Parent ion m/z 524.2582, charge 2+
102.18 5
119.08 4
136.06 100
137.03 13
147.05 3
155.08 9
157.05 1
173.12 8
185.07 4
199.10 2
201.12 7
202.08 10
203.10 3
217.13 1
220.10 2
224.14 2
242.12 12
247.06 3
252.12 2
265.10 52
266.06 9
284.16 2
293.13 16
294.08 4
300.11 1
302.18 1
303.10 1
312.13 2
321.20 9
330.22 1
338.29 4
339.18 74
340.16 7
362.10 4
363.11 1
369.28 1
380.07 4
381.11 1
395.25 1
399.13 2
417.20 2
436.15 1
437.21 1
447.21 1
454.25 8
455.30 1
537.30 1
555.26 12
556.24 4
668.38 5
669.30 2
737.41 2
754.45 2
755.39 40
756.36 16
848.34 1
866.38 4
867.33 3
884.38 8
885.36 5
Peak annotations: [(155.08, "y1+"), (242.12, "y2+"), (339.18, "y3+"), (454.25, "y4+"), (555.26, "y5+"), (668.38, "y6+"), (755.39, "y7+"), (884.38, "y8+"), (293.13, "b2+"), (380.07, "b3+"), (224.14, "y2-H2O+"), (321.20, "y3-H2O+"), (737.41, "y7-H2O+"), (866.38, "y8-H2O+"), (362.10, "b3-H2O+"), (265.10, "a2+"), (363.11, "b3-H2O+ isotope"), (381.11, "b3+ isotope"), (455.30, "y4+ isotope"), (556.24, "y5+ isotope"), (669.30, "y6+ isotope"), (756.36, "y7+ isotope"), (885.36, "y8+ isotope")]
Likeliest peptide: YESLTDPSK(+8.01)
Confidence: 0.99
Chemical formula: C39[13C]6H70N8[15N]2O18
Cleavages seen: 8 of 8

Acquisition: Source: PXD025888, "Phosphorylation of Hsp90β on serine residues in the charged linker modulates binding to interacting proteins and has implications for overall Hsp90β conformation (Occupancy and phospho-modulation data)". Sample source (organism): Homo sapiens. The experiment used Orbitrap Fusion as its mass spectrometer. Fragments were measured at unit resolution, so match them within 0.5 m/z.